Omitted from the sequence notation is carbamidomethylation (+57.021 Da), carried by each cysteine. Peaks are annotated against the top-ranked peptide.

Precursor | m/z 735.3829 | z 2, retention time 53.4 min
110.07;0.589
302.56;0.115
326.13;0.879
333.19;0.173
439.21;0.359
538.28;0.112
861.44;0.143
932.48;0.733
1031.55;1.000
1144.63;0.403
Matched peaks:
333.19,y3 +ASR
861.44,y8
932.48,y9 +A
1031.55,y10 +V
1144.63,y11 +L
326.13,b3 +MGH
439.21,b4 +L
538.28,b5 +V
110.07,imm(H)
Interpretation: MGHLVASNIVDASR
Chance of being right: 90%
Close rivals: -
Molecular formula: C61H104N20O20S
Stretches of unproven order: M1-H3, S7-D11, A12-R14

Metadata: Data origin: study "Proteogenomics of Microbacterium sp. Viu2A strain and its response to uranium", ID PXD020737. The analysed material came from Microbacterium sp. The sample: strain: Viu2A. Digestion was done with trypsin. Tandem mass spectra were obtained on Q Exactive HF.